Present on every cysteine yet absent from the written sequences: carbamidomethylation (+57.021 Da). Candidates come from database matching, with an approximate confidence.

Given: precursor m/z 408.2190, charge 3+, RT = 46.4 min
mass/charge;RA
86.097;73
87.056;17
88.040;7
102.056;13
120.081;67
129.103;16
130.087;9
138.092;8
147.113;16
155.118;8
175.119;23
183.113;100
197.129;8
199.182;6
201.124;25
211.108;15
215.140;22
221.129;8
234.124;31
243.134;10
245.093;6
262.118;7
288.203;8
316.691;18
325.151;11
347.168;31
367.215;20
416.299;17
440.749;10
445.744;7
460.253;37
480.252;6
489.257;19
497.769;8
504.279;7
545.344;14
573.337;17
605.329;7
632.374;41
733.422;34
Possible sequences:
1. EVNFTSELRK	almost certain
Calculated mass: 1221.6354 Da
Intensity explained: 63%
Bonds covered: 7 of 9
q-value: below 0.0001
Stretches of unproven order: E1-V2, L8-R9
Fragment assignments: 86.097: imm. L/I | 87.056: imm. N | 102.056: a1 | 120.081: imm. F | 129.103: y1-H2O | 130.087: y1-NH3 | 147.113: y1 | 201.124: a2 | 211.108: b2-H2O | 215.140: internal EL-CO | 234.124: internal NF-CO | 243.134: internal EL | 262.118: internal NF | 316.691: y5++ | 325.151: b3-H2O | 367.215: y6++ | 416.299: y3 | 440.749: y7++ | 489.257: y8-NH3++ | 497.769: y8++ | 545.344: y4 | 632.374: y5 | 733.422: y6

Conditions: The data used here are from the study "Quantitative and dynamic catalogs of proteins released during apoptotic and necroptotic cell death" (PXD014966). Source species: Homo sapiens. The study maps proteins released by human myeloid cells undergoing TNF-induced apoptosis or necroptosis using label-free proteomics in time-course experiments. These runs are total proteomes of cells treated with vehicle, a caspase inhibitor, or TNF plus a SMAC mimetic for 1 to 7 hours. Recorded for this sample: time: 7 h; method: label-free. Protease used: trypsin. Fragmentation technique: HCD.